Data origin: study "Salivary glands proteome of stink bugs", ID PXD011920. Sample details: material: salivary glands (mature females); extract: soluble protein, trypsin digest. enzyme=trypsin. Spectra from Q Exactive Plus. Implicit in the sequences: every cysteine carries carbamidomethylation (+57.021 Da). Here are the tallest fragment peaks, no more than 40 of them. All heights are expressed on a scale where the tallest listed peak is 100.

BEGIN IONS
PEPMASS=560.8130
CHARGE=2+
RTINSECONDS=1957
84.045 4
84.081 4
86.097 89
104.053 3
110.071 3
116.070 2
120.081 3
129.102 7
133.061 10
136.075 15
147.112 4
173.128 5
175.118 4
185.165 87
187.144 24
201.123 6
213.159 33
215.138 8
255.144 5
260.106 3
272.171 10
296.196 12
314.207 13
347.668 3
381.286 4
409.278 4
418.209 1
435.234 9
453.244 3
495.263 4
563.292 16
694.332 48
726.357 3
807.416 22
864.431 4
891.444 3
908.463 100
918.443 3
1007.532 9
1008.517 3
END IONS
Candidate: IVTIMQYPR, confident
PTMs: none | Backbone bonds with an ion: 8 of 8 | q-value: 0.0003 | Observed mass: 1119.611 Da | Order taken from the database: none
Fragment annotation:
m/z 908.46: y7
m/z 86.10: L/I immonium
m/z 185.17: a2
m/z 694.33: y5
m/z 213.16: b2
m/z 187.14: int TI-28
m/z 807.42: y6
m/z 563.29: y4
m/z 136.08: Y immonium
m/z 314.21: b3
m/z 296.20: b3-18
m/z 272.17: y2
m/z 1007.53: y8
m/z 435.23: y3
m/z 215.14: int TI
m/z 201.12: int VT
m/z 173.13: int VT-28
m/z 255.14: y2-17
m/z 495.26: y8-18(2+)
m/z 84.05: Q-17 immonium
m/z 409.28: b4-18
m/z 175.12: y1
m/z 347.67: y5(2+)
m/z 260.11: int MQ
m/z 104.05: M immonium
m/z 891.44: y7-17
m/z 418.21: y3-17